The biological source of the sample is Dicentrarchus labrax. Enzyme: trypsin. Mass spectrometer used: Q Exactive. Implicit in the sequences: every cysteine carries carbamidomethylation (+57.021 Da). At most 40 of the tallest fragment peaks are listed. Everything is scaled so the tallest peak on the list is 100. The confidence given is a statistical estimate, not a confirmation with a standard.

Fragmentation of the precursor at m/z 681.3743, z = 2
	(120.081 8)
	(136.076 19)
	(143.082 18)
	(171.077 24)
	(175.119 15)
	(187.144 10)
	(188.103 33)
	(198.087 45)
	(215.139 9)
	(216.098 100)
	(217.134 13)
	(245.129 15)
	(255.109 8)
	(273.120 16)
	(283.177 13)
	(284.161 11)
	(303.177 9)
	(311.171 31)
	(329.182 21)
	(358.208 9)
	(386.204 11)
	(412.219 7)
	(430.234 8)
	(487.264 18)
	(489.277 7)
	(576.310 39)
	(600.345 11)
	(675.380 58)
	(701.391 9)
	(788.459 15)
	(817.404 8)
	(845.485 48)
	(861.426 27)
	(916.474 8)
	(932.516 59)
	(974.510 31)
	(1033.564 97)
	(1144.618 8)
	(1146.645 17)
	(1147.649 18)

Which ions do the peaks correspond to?
mz,ion
175.119,y1
303.177,y2
489.277,y4
576.310,y5
675.380,y6
788.459,y7
845.485,y8
932.516,y9
1033.564,y10
1146.645,y11
216.098,b2
329.182,b3
430.234,b4
198.087,b2-H2O
311.171,b3-H2O
412.219,b4-H2O
188.103,a2
187.144,internal TI-CO
215.139,internal TI
1147.649,y11 M+1

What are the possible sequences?
NTITSGIVSSVQR, confident, 99%
Probable second peptide in the scan: NTGIICTIGPASR (2+, m/z 680.36): b3 273.120, b4 386.204, y5 487.264, y6 600.345, y7 701.391, y8 861.426, y9 974.510, y11 1144.618